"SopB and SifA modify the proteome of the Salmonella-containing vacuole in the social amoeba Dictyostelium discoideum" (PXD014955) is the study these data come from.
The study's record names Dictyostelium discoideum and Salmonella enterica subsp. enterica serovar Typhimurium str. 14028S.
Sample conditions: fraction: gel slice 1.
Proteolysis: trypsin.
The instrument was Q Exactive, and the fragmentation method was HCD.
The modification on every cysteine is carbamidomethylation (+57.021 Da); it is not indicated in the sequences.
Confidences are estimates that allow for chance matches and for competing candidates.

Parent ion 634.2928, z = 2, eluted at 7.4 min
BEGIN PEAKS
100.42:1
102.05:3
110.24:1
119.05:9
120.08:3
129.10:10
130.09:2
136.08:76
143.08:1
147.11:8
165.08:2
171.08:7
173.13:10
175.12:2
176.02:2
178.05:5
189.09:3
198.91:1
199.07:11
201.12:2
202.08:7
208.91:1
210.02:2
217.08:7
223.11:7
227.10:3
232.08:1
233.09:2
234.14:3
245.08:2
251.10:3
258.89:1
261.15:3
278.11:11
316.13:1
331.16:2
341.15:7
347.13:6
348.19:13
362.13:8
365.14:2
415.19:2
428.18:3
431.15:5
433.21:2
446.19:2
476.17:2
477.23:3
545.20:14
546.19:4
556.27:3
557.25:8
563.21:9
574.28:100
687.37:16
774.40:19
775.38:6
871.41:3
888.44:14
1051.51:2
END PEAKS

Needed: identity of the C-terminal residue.
K, that is, lysine.

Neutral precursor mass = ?
Evaluating 2 × (m/z − 1.00728) gives 1266.571 Da.

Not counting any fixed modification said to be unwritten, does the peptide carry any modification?
Modifications to report: none.

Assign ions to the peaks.
y_1 +K 147.11, y_2 +S 234.14, y_3 +N 348.19, y_4 +E 477.23, y_5 +P 574.28, y_6 +L 687.37, y_7 +S 774.40, y_8 +N 888.44, y_9 +Y 1051.51, b_2 +ES 217.08, y_1-H2O 129.10, y_1-NH3 130.09, y_3-NH3 331.16, y_5-H2O 556.27, y_5-NH3 557.25, y_8-NH3 871.41, b_2-H2O 199.07, b_3-H2O 362.13, b_4-H2O 476.17, b_5-H2O 563.21, a_1 102.05, a_2 189.09, internal SL-CO 173.13, internal SL 201.12, internal NS 202.08, internal SY-CO 223.11, internal PE 227.10, internal SY-H2O 233.09, internal SY 251.10, internal YN 278.11, internal PEN 341.15, internal SYN-H2O 347.13, internal SYN 365.14, internal PENS 428.18, imm(Y) 136.08

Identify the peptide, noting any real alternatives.
1. ESYNSLPENSK, 99%

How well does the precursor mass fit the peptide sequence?
m/z calculated: 634.2937. Resulting error: -1.4 ppm.

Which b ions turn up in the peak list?
b2.